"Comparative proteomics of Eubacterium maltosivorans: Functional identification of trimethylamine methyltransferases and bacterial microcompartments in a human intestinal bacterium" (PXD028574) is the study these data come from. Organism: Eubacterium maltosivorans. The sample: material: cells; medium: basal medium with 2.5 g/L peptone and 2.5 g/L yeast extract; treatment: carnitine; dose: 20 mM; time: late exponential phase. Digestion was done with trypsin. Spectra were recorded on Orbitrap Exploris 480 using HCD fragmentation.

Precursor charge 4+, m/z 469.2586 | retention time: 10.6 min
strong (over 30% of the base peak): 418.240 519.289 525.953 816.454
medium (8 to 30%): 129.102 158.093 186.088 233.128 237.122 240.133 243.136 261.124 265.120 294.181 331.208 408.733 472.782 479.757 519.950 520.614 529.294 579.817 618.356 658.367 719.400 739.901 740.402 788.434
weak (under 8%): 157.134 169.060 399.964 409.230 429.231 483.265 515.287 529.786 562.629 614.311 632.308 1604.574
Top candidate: NAIPYDKQKPTVTSGVR
Confidence: very high, 99%
Error: -0.2 ppm; Share of listed intensity explained: 66%; Bond coverage: 11 of 16; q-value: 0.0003; Source protein: Serine hydroxymethyltransferase (glyA, A0A4P9C8K9); Observed mass: 1873.005 Da; Stretches of unproven order: N1-A2, D6-Q8, G15-R17
Marked peaks: 525.953 -> y14 3+; 418.240 -> y4; 519.289 -> y5; 816.454 -> y8; 658.367 -> y12 2+; 331.208 -> y3; 158.093 -> a2; 740.402 -> y13 2+ M+1; 408.733 -> y8 2+; 739.901 -> y13 2+; 233.128 -> internal-PY-CO; 788.434 -> y14 2+; 472.782 -> y9 2+; 186.088 -> b2; 618.356 -> y6; 261.124 -> internal-PY; 719.400 -> y7; 632.308 -> internal-PYDKQ; 529.786 -> b9 2+; 169.060 -> b2-NH3